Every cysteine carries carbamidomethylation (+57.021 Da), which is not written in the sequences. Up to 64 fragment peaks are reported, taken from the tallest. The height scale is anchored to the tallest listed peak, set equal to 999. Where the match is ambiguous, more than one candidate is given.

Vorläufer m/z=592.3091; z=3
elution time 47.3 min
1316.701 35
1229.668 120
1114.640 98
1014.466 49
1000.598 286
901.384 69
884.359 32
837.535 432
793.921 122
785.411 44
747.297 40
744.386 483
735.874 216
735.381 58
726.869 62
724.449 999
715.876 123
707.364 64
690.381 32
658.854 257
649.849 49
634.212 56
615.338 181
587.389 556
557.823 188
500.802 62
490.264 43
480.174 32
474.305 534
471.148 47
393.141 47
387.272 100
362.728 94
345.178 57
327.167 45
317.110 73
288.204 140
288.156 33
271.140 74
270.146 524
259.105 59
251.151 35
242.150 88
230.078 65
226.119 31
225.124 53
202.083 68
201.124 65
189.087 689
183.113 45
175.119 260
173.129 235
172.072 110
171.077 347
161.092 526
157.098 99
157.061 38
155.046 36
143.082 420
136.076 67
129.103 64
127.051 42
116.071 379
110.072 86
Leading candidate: STVGNSN(deam)NYLHLSVLR
Match probability: 0.99
Formula: C76H123N23O26 | Calculated mass: 1773.9010 Da | Precursor mass error: +2.5 ppm | Share of listed intensity explained: 86% | Backbone bonds with an ion: 14 of 15 | Source protein: Complement C3 (C3, P01024) | Order taken from the database: S1-T2
What each peak is: 110.072 (Imm-H), 129.103 (internal VG-CO), 136.076 (Imm-Y), 157.098 (internal VG), 161.092 (a2), 171.077 (b2-H2O), 172.072 (internal GN), 173.129 (internal TV-CO), 175.119 (y1), 183.113 (internal TV-H2O), 189.087 (b2), 201.124 (internal TV), 202.083 (internal NS), 230.078 (internal N(deam)N), 251.151 (internal LH), 259.105 (internal GNS), 270.146 (b3-H2O), 271.140 (internal VGN), 288.156 (b3), 288.204 (y2), 317.110 (internal NSN(deam)), 327.167 (b4-H2O), 345.178 (b4), 362.728 (y6 2+), 387.272 (y3), 393.141 (internal N(deam)NY), 474.305 (y4), 480.174 (internal SN(deam)NY), 500.802 (y8 2+), 557.823 (y9 2+), 587.389 (y5), 615.338 (y10 2+), 649.849 (y11-H2O 2+), 658.854 (y11 2+), 707.364 (y12-NH3 2+), 715.876 (y12 2+), 724.449 (y6), 735.381 (y13-H2O 2+), 735.874 (y13-NH3 2+), 744.386 (y13 2+), 785.411 (y14-NH3 2+), 793.921 (y14 2+), 837.535 (y7), 1000.598 (y8), 1114.640 (y9), 1229.668 (y10), 1316.701 (y11)

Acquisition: Organism of origin: Homo sapiens. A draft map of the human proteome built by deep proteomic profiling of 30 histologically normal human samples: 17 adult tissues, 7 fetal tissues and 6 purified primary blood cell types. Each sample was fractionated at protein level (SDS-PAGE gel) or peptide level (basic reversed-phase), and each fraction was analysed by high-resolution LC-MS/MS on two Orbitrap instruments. Recorded for this sample: clinical group: histologically normal; time: adult; material: monocytes; extract: SDS-PAGE gel protein fractionation; method: gel fractionation, LTQ Orbitrap Velos; fraction: 23. The fragments were produced by HCD.